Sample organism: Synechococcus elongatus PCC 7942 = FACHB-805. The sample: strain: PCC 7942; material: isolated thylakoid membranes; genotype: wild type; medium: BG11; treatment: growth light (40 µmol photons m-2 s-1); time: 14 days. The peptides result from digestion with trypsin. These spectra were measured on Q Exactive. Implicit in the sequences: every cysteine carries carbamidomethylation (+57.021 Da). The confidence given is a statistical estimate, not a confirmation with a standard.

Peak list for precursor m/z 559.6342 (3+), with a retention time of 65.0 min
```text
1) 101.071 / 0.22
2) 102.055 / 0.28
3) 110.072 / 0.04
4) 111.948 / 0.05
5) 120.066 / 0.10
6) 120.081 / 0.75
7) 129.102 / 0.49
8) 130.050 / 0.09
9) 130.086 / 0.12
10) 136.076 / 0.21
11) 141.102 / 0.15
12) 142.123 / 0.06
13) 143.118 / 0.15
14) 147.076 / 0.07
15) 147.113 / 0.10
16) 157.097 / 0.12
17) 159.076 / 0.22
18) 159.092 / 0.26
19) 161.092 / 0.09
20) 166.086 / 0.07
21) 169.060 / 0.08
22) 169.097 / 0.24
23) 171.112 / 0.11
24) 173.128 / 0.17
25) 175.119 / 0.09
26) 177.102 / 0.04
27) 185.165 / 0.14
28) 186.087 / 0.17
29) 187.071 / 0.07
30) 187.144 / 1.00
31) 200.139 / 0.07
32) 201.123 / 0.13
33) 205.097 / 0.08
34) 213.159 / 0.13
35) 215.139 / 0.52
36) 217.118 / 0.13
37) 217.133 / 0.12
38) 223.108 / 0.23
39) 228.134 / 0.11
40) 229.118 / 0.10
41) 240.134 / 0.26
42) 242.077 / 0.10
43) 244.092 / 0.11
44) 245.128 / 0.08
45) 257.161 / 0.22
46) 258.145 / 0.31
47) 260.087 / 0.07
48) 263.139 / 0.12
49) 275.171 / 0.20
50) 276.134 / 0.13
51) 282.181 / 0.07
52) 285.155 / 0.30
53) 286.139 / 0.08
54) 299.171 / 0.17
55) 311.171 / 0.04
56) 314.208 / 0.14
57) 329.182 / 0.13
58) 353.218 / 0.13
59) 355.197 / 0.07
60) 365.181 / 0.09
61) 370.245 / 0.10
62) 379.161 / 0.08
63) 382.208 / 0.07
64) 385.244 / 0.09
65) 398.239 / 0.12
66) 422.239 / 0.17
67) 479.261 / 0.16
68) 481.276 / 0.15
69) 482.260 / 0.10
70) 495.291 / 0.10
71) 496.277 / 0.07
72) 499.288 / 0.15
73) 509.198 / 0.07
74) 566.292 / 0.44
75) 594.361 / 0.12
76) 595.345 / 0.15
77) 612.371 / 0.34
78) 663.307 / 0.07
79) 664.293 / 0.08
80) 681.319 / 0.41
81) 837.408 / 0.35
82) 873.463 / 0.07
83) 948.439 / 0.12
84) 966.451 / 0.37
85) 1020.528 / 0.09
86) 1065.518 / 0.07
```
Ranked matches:
1. TLVANLVEGVDSGFQK (confident, 99%)
Modified residues: none | Molecular formula: C74H121N19O25 | Calculated mass: 1675.8781 Da | Precursor error: +1.6 ppm | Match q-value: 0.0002 | Protein: Large ribosomal subunit protein uL6 (rplF, Q31L21) | Protein positions: 70-85 | Organism: Synechococcus elongatus | Observed mass: 1675.881 Da
Ions assigned:
187.144: a(2)
120.081: Imm-F
215.139: b(2)
129.102: y(1)-H2O
566.292: y(5)
681.319: y(6)
966.451: y(9)
837.408: y(8)
612.371: b(6)
258.145: y(2)-NH3
285.155: int VAN
102.055: Imm-E
240.134: y(4)++
159.076: int EG-CO
101.071: Imm-Q
257.161: y(2)-H2O
275.171: y(2)
422.239: y(3)
299.171: int ANL
186.087: int AN
479.261: y(4)
595.345: b(6)-NH3
143.118: int VA-CO
481.276: b(5)-H2O
499.288: b(5)
314.208: b(3)
185.165: int LV-CO
213.159: int LV
276.134: int FQ
201.123: int VE-CO
398.239: int LVAN
157.097: int GV
594.361: b(6)-H2O
130.086: y(1)-NH3
948.439: y(9)-H2O
228.134: int NL
171.112: int VA
482.260: b(5)-NH3
229.118: int VE
242.077: int DSG-H2O
147.113: y(1)
385.244: b(4)
205.097: int GF
286.139: int VEG
169.060: int EG-H2O
664.293: y(6)-NH3
1065.518: y(10)
260.087: int DSG
187.071: int EG
200.139: int NL-CO
663.307: y(6)-H2O
177.102: int GF-CO